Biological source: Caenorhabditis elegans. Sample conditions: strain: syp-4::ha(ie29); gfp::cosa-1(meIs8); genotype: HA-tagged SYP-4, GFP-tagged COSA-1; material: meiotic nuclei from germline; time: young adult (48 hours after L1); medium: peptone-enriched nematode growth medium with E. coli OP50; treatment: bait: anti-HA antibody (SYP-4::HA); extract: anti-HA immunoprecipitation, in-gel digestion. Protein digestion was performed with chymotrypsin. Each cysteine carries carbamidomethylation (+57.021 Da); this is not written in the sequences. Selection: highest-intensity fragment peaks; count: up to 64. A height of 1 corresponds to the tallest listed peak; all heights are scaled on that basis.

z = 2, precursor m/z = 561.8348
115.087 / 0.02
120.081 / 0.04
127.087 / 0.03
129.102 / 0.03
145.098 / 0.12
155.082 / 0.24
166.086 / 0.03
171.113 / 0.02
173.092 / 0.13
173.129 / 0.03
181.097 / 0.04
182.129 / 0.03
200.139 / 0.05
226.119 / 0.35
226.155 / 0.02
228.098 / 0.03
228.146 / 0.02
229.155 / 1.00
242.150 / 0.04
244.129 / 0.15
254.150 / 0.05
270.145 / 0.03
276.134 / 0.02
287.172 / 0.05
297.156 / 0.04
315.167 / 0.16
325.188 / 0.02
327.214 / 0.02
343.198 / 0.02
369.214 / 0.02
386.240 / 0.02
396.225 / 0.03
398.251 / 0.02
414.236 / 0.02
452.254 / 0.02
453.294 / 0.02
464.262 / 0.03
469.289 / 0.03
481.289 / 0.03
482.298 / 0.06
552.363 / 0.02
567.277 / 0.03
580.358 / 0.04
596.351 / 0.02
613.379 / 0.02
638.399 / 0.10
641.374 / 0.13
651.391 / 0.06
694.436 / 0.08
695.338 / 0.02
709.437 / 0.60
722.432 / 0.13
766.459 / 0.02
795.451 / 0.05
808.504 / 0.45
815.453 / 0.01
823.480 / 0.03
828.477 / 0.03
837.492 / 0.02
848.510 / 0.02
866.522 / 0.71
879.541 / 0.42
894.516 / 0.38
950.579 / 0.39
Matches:
#1 ATAAVARPGVPL | almost certain
Modified residues: none | Molecular formula: C50H87N15O14 | Monoisotopic mass: 1121.6557 Da | Mass error: -0.6 ppm | Backbone bonds with an ion: 8 of 11 | Source protein: Propionyl-CoA carboxylase alpha chain, mitochondrial (pcca-1, Q19842) | Position in protein: 17-28 | Observed mass: 1121.655 Da | Stretches of unproven order: A1-T2, P8-G9, P11-L12
Fragment assignments: a2 at 145.10; b2-H2O at 155.08; AV internal at 171.11; b2 at 173.09; b3-H2O at 226.12; AR internal at 228.15; y2 at 229.16; AAV internal at 242.15; b3 at 244.13; PGV internal at 254.15; a4 at 287.17; b4-H2O at 297.16; b4 at 315.17; VAR internal at 327.21; TAAV internal at 343.20; a5 at 386.24; b5-H2O at 396.23; AVAR internal at 398.25; b5 at 414.24; y5 at 482.30; a7 at 613.38; y6 at 638.40; b7 at 641.37; y7 at 709.44; b9 at 795.45; y8 at 808.50; a10 at 866.52; y9 at 879.54; b10 at 894.52; y10 at 950.58